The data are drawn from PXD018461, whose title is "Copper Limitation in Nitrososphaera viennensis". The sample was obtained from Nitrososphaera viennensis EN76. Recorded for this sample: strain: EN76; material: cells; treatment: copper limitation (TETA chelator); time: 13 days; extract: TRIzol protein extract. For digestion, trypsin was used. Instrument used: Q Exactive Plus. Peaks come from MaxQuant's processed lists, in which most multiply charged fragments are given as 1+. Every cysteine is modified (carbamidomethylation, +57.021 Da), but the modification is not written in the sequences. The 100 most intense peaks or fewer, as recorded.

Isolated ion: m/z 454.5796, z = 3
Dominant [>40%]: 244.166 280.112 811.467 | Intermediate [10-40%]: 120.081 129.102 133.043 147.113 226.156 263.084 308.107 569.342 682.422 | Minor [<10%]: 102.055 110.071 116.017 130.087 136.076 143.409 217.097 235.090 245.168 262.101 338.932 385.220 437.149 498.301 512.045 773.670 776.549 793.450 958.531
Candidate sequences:
* CFELALRIDPK (probable, 90%)
Modified residues: only the fixed ones
Molecular formula: C61H100N16O17S
Bonds covered: 4 of 10
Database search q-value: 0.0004
Annotated peaks:
- 244.166: y2
- 280.112: a2
- 147.113: y1
- 129.102: y1-18
- 133.043: a1
- 308.107: b2
- 226.156: y2-18
- 120.081: imm(F)
- 437.149: b3
- 498.301: LRID internal
- 245.168: y2 M+1
- 385.220: RID internal
- 102.055: imm(E)
- 130.087: y1-17